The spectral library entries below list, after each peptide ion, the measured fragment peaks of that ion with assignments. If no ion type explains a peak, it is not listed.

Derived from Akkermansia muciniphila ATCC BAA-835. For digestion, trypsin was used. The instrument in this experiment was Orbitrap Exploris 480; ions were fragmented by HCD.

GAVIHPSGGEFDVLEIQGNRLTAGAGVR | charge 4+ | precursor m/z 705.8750
'101.071','6' a2
'110.071','8' imm(H)
'120.081','25' imm(F)
'129.066','3' b2
'175.119','9' y1
'185.165','4' internal VI-CO
'213.161','2' internal VI
'215.139','6' internal LT
'228.134','6' b3
'243.133','8' internal LE
'263.103','9' internal FD
'331.209','3' y3
'450.283','4' a5
'459.267','8' y5
'478.276','13' b5
'507.794','4' y10²⁺
'530.304','9' y6
'536.304','35' y11²⁺
'584.274','22' b12²⁺
'591.823','7' y12-NH3²⁺
'600.333','49' y12²⁺
'631.354','9' y7
'633.808','8' b13²⁺
'648.363','4' y13-NH3²⁺
'656.875','65' y13²⁺
'712.392','8' y14-H2O²⁺
'712.888','10' y14-NH3²⁺
'721.396','100' y14²⁺
'744.438','4' y8
'768.932','4' y15-H2O²⁺
'769.429','5' y15-NH3²⁺
'776.401','4' b9
'777.939','92' y15²⁺
'877.458','3' a10
'884.988','21' y17²⁺
'905.447','26' b10
'1052.514','6' b11
'1054.576','3' y11-NH3
'1167.543','42' b12
'1172.104','3' y23²⁺
'1172.607','5' b23-H2O²⁺
'1266.607','19' b13
'1508.731','3' b15
Match confidence: confident

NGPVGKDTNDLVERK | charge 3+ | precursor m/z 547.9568
'129.102','75' y1-H2O
'144.077','17' a2
'172.071','21' b2
'252.098','15' b3-NH3
'269.124','14' b3
'303.215','21' y2
'322.707','17' y5²⁺
'432.256','44' y3
'490.935','65' y13³⁺
'509.943','34' y14³⁺
'531.324','100' y4
'536.281','29' b6-NH3
'542.285','24' precursor-NH3³⁺
'545.280','16' y9²⁺
'609.328','13' y10²⁺
'637.837','94' y11²⁺
'644.409','38' y5
'687.373','41' y12²⁺
'727.388','13' y13-NH3²⁺
'735.897','62' y13²⁺
'759.437','29' y6
'764.413','26' y14²⁺
'974.522','13' y8
'981.436','14' b10-NH3
'1089.542','17' y9
Match confidence: confident

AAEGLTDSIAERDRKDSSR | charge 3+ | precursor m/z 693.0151
'102.055','15' imm(E)
'115.087','56' a2
'143.081','65' b2
'175.119','19' y1
'272.124','8' b3
'329.146','18' b4
'349.183','58' y3
'374.706','51' y6²⁺
'414.235','22' a5
'442.230','9' b5
'510.272','19' y8²⁺
'592.306','10' y5
'602.641','77' y16³⁺
'645.656','68' y17³⁺
'658.304','16' b7
'669.336','61' y18³⁺
'687.011','100' precursor-H2O³⁺
'701.366','19' y12-H2O²⁺
'701.859','31' y12-NH3²⁺
'710.369','78' y12²⁺
'759.372','16' y13-NH3²⁺
'767.886','16' y13²⁺
'807.422','9' b15²⁺
'809.403','15' y14-H2O²⁺
'809.895','51' y14-NH3²⁺
'818.407','53' y14²⁺
'864.930','54' b16²⁺
'874.954','12' y15²⁺
'894.456','23' y16-H2O²⁺
'894.950','57' y16-NH3²⁺
'903.459','51' y16²⁺
'951.964','12' b18²⁺
'958.969','16' y17-H2O²⁺
'959.470','45' y17-NH3²⁺
'967.979','39' y17²⁺
'1003.502','8' y18²⁺
'1329.619','15' b13
Match confidence: confident